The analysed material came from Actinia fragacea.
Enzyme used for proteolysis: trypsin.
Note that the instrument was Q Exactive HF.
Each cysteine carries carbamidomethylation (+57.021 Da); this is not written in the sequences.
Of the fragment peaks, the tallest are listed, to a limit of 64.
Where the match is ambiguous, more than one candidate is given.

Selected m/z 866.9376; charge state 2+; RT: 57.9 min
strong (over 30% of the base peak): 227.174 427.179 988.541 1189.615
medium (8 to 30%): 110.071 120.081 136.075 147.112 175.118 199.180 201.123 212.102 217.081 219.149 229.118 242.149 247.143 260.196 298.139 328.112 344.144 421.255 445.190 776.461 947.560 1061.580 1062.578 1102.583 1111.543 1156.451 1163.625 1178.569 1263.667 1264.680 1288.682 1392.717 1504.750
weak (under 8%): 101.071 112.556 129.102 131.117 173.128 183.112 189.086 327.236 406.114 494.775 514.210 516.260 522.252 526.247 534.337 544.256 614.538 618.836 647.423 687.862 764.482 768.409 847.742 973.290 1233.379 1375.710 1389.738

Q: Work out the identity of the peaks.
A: 175.12 is y1 +R; 421.26 is y3 +FV; 534.34 is y4 +I; 647.42 is y5 +I; 776.46 is y6 +E; 988.54 is y8 +PD; 494.78 is y8(2+); 1102.58 is y9 +N; 1189.62 is y10 +S; 1288.68 is y11 +V; 1389.74 is y12 +T; 1504.75 is y13 +D; 229.12 is b2 +VE; 344.14 is b3 +D; 445.19 is b4 +T; 544.26 is b5 +V; 427.18 is b4-H2O; 526.25 is b5-H2O; 201.12 is a2; 516.26 is a5; 189.09 is int. DT-CO; 199.18 is int. II-CO; 212.10 is int. NP; 217.08 is int. DT; 219.15 is int. FV-CO; 227.17 is int. II; 247.14 is int. FV; 120.08 is Imm-F

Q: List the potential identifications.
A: VEDTVSNPDEIIFVR
Probability correct: 0.99

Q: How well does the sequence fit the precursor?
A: The calculated m/z is 866.9412, so the error is -4.2 ppm.

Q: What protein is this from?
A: Uncharacterized protein LOC116305851 isoform X1 (LOC116305851, A0A6P8IWC8, Actinia tenebrosa), residues 33 to 47.